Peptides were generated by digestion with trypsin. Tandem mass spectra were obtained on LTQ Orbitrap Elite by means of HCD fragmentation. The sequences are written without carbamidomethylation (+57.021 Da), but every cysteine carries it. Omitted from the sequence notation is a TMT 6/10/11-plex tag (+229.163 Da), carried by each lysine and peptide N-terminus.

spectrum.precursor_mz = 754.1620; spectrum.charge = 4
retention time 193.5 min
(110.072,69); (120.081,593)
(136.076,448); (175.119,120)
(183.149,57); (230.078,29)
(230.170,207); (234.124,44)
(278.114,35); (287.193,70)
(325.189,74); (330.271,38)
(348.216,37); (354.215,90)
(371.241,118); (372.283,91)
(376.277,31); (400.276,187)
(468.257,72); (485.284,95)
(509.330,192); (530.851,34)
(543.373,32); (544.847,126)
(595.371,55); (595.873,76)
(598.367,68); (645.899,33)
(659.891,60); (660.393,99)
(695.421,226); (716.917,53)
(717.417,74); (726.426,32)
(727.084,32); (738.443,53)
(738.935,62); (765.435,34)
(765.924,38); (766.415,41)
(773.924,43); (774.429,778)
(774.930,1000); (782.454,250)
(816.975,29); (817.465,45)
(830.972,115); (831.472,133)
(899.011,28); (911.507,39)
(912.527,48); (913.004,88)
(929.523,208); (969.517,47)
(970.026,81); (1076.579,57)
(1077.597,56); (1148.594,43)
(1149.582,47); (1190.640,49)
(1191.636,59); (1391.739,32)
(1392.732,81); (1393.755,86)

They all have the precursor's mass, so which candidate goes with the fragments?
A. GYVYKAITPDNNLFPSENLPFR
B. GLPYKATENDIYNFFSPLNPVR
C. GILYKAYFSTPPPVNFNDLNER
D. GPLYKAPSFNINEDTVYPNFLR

B

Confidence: confident, 99%
Ions assigned:
ion	m/z
F immonium	120.081
Y immonium	136.076
y1	175.119
int. ND	230.078
tag ion	230.170
int. YN	278.114
b1	287.193
int. PLN	325.189
y6²⁺	348.216
y3-NH3	354.215
y3	371.241
a2	372.283
b2	400.276
y4-NH3	468.257
y4	485.284
b5²⁺	509.330
b6²⁺	544.847
b7²⁺	595.371
b7²⁺ iso1	595.873
y5	598.367
b8²⁺	659.891
b4	660.393
y6	695.421
b9²⁺	716.917
b9²⁺ iso1	717.417
b10²⁺	774.429
b10²⁺ iso1	774.930
y7	782.454
b11²⁺	830.972
b11²⁺ iso1	831.472
y8-H2O	911.507
y8	929.523
b13²⁺	969.517
b13²⁺ iso1	970.026
y10	1190.640
y10 iso1	1191.636